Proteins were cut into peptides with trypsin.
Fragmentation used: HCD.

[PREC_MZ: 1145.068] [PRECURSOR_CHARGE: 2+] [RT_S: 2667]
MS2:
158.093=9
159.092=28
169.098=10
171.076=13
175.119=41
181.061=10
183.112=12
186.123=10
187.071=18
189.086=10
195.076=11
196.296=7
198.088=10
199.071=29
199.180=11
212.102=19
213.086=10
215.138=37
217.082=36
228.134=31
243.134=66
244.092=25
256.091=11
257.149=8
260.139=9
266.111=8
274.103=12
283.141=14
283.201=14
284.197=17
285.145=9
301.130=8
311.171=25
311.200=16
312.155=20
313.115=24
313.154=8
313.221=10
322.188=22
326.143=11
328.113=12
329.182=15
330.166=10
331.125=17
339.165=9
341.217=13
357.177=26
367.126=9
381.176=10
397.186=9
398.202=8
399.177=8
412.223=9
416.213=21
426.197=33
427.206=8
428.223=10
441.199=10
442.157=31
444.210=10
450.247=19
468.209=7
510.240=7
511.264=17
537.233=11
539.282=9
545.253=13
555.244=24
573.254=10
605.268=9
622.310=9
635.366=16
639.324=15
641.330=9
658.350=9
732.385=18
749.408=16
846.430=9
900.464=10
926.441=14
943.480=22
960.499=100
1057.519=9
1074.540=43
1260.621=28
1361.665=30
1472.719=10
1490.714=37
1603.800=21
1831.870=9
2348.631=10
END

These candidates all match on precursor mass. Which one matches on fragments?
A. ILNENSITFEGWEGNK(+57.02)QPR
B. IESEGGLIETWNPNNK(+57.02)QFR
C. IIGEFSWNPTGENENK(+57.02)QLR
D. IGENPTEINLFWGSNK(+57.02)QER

B
b and y ions with a match: 2 for A, 14 for B, 2 for C and 1 for D.

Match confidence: 0.90
Fragment assignments:
| m/z | ion |
|---|---|
| 960.499 | y7 |
| 243.134 | b2 |
| 1074.540 | y8 |
| 175.119 | y1 |
| 1490.714 | y11 |
| 215.138 | a2 |
| 217.082 | int. ES |
| 228.134 | int. GGL |
| 1361.665 | y10 |
| 199.071 | int. ES-H2O |
| 159.092 | W immonium |
| 1260.621 | y9 |
| 357.177 | int. EGGL |
| 244.092 | int. EGG |
| 555.244 | b6-H2O |
| 943.480 | y7-NH3 |
| 322.188 | y2 |
| 1603.800 | y12 |
| 312.155 | b3-H2O |
| 212.102 | int. NP |
| 450.247 | y3 |
| 732.385 | y5-NH3 |
| 187.071 | int. EG |
| 284.197 | int. GLI |
| 331.125 | int. SEGG |
| 511.264 | int. PNNK(+57.02) |
| 749.408 | y5 |
| 635.366 | y4 |
| 639.324 | int. PNNK(+57.02)Q |
| 545.253 | a6 |
| 341.217 | int. GGLI |
| 274.103 | int. SEG |
| 256.091 | int. SEG-H2O |
| 326.143 | int. NPN |
| 428.223 | int. NK(+57.02)Q |
| 573.254 | b6 |
| 1472.719 | y11-H2O |
| 441.199 | b4-H2O |
| 330.166 | b3 |
| 189.086 | int. ES-CO |
| 1057.519 | y8-NH3 |
| 158.093 | y1-NH3 |
| 846.430 | y6-NH3 |
| 622.310 | y9-NH3++ |
| 301.130 | int. WN |